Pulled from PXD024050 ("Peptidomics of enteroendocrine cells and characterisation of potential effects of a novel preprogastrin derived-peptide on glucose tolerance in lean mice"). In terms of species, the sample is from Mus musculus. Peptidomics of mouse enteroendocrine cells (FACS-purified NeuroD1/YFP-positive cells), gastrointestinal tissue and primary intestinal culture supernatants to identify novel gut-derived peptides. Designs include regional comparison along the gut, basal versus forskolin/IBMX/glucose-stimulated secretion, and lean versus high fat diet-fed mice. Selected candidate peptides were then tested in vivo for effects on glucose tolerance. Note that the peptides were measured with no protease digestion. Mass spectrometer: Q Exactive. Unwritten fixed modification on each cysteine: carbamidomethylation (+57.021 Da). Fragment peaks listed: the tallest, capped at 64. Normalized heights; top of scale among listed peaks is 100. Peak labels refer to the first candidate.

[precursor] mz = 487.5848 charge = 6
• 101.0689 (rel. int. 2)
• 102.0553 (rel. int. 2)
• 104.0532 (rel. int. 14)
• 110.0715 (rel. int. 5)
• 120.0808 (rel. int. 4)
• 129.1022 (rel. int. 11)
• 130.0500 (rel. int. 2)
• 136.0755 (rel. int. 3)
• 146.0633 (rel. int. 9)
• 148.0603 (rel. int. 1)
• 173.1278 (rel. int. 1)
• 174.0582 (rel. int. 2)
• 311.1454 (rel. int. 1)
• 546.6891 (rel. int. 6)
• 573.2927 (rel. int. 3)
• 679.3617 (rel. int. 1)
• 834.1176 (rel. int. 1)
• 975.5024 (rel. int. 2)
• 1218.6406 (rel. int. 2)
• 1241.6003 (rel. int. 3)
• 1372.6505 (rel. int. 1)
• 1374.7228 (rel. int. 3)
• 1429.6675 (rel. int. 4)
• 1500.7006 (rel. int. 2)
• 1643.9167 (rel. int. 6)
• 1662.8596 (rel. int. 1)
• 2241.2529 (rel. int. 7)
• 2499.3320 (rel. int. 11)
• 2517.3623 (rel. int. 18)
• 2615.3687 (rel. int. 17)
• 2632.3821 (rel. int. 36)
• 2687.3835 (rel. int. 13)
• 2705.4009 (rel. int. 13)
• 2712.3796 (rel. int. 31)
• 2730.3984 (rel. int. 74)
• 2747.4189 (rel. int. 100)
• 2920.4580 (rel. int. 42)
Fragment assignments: 2747.4189 y20, 2730.3984 y20-NH3, 2920.4580 parent, 2632.3821 y19, 2517.3623 y18, 2615.3687 y19-NH3, 104.0532 imm. M, 146.0633 a1, 2241.2529 y16, 1643.9167 y12, 120.0808 imm. F, 1374.7228 y10, 102.0553 imm. E, 174.0582 b1, 130.0500 y1-H2O, 1372.6505 b10-H2O, 148.0603 y1
Putative peptide: (+42.01)-MDDFERRRELRRQKREEMRLE
How sure: strong, 90%
Elemental formula: C119H202N44O38S2
Error: -0.6 ppm
Matched intensity: 74%
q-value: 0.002
From protein: Caldesmon 1 (Cald1, E9QA15)
Residues: 1-21
Taxon: Mus musculus
Neutral mass: 2919.465 Da